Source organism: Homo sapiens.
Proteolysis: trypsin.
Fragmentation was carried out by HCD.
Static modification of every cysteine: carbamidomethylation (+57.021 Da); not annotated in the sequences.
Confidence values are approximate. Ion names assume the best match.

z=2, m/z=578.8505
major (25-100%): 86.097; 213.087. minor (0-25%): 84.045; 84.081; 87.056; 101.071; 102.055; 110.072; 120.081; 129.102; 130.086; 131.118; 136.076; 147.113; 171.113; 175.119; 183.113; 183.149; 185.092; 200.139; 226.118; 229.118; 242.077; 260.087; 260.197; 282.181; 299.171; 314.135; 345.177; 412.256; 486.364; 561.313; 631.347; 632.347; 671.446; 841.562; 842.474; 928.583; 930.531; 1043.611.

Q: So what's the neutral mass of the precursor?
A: The neutral mass is 1155.686 Da, from (m/z − 1.00728) × 2.

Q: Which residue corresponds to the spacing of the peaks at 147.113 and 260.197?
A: The two peaks differ by 113.084; this matches leucine or isoleucine (L/I), residue mass 113.084.

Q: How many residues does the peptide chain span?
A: 11 amino acid residues.

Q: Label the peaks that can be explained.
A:
147.11 y1 +K
260.20 y2 +L
486.36 y4 +LI
671.45 y6 +GQ
928.58 y9 +SGL
1043.61 y10 +N[+0.9840]
229.12 b2 +LN[+0.9840]
129.10 y1-H2O
130.09 y1-NH3
171.11 internal GL
242.08 internal N[+0.9840]SG-H2O
260.09 internal N[+0.9840]SG
299.17 internal LGQ
412.26 internal LGQL
84.05 imm. Q-NH3
84.08 imm. K-NH3
86.10 imm. L/I
101.07 imm. Q

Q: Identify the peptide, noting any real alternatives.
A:
1. LN[+0.9840]SGLGQLILK, probability 99%

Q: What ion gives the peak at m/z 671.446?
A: For m/z 671.446, the assignment is y6: the last 6 residues (GQLILK), charge 1+.

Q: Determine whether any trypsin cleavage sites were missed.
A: No site was missed.